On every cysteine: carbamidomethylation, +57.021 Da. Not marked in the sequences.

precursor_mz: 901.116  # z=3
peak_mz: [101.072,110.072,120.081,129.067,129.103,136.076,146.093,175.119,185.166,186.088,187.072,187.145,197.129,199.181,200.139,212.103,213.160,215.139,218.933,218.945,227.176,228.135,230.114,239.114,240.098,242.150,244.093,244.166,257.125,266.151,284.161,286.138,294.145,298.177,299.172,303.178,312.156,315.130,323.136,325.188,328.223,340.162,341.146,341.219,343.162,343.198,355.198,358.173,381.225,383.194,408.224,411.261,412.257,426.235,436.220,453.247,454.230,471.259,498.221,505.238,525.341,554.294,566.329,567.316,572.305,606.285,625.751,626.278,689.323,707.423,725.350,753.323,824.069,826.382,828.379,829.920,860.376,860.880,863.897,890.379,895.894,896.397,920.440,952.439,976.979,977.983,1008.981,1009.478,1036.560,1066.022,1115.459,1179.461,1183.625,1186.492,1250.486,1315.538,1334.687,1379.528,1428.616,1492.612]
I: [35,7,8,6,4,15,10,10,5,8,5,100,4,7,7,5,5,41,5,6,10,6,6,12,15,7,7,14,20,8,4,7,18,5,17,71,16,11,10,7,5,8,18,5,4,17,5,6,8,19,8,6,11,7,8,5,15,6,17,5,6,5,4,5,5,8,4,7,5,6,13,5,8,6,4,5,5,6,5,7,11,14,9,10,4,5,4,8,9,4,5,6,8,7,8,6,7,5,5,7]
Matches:
* TIQQTLILANILEACEHM[Oxidation]TSDQR (0.99)
Mods: oxidation on M18
Molecular formula: C112H189N33O40S2
Matched intensity: 55%
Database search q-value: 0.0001
Protein: Exosome complex component RRP40 (EXOSC3, Q9NQT5)
Location: 243-265
Measured neutral mass: 2700.326 Da
Fragment ions: 101.072 Imm-Q, 110.072 Imm-H, 175.119 y1, 187.145 a2, 197.129 b2-18, 215.139 b2, 299.172 int. LAN, 303.178 y2, 325.188 b3-18, 328.223 int. TLI, 340.162 int. QQT-18, 341.219 int. NIL, 343.198 b3, 358.173 int. QQT, 412.257 int. ILAN, 453.247 b4-18, 454.230 b4-17, 471.259 b4, 505.238 y4, 554.294 b5-18, 572.305 b5, 606.285 y5, 625.751 y10^2+, 689.323 y6-64, 753.323 y6, 826.382 y7-64, 828.379 y14-64^2+, 860.376 y14^2+, 860.880 y14^2+ M+1, 863.897 y15-64^2+, 890.379 y7, 895.894 y15^2+, 896.397 y15^2+ M+1, 920.440 y16-64^2+, 952.439 y16^2+, 976.979 y17-64^2+, 1008.981 y17^2+, 1009.478 y17^2+ M+1, 1115.459 y9-64, 1179.461 y9, 1186.492 y10-64, 1250.486 y10, 1315.538 y11-64, 1379.528 y11, 1428.616 y12-64, 1492.612 y12

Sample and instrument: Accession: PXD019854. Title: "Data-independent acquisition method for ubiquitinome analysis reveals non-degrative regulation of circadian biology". The sample derives from Homo sapiens. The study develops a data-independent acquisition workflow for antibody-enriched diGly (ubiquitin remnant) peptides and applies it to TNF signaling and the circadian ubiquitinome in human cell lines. Recorded for this sample: strain: U2OS; material: cells; treatment: MG132 (proteasome inhibitor); dose: 10 µM; time: 4 h; medium: DMEM with 10% fetal bovine serum; extract: diGly (K-ε-GG) antibody enrichment; fraction: pool P1. The proteins were cleaved with trypsin. The peptide ions were fragmented by HCD; the mass spectrometer was Q Exactive.